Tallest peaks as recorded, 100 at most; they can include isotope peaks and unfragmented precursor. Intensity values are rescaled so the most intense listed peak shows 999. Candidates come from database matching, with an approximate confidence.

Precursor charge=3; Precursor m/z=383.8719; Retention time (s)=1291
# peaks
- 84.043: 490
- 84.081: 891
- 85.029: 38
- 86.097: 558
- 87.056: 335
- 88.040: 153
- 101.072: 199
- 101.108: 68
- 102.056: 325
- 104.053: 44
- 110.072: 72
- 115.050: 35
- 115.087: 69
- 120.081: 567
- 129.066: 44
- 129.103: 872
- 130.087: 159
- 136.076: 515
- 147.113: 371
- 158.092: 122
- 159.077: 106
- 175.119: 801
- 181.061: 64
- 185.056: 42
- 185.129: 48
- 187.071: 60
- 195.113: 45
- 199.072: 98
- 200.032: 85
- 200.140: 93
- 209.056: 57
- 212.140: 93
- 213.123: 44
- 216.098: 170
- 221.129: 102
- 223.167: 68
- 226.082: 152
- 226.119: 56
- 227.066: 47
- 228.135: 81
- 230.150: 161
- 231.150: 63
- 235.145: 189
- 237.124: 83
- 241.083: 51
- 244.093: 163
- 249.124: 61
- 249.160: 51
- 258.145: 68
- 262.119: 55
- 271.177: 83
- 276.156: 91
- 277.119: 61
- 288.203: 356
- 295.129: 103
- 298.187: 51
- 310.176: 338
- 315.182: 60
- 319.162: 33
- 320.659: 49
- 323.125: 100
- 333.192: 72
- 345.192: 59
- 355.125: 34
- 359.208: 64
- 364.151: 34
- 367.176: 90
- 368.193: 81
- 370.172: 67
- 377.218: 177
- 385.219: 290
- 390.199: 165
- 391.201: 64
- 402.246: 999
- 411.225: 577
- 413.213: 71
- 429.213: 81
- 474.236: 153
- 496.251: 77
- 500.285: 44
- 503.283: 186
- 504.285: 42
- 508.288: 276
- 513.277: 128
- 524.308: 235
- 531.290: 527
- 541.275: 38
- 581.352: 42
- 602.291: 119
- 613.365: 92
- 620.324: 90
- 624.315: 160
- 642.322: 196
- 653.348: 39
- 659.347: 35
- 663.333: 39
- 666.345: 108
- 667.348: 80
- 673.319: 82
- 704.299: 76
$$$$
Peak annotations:
imm(E-H2O)	84.043
imm(K-NH3)	84.081
imm(L/I)	86.097
imm(N)	87.056
imm(Q)	101.072
a1	101.108
imm(E)	102.056
imm(F)	120.081
y1-NH3	158.092
y1	175.119
b2-H2O	212.140
b2-NH3	213.123
b2	230.150
y2-NH3	271.177
y2	288.203
b3-H2O	359.208
b3	377.218
y3	402.246
b4-NH3	474.236
y4-H2O	513.277
y4	531.290
b5-NH3	602.291
y5-NH3	642.322
y5	659.347
Putative IDs:
- KTFNQENLR (confidence 0.99)
Mods: none
Formula: C49H80N16O16
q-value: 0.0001
Residues the ladder does not order: K1-T2

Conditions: Experimental condition: organism: Treponema phagedenis; material: cell pellet. Digestion enzyme: trypsin. Acquisition instrument: Q Exactive.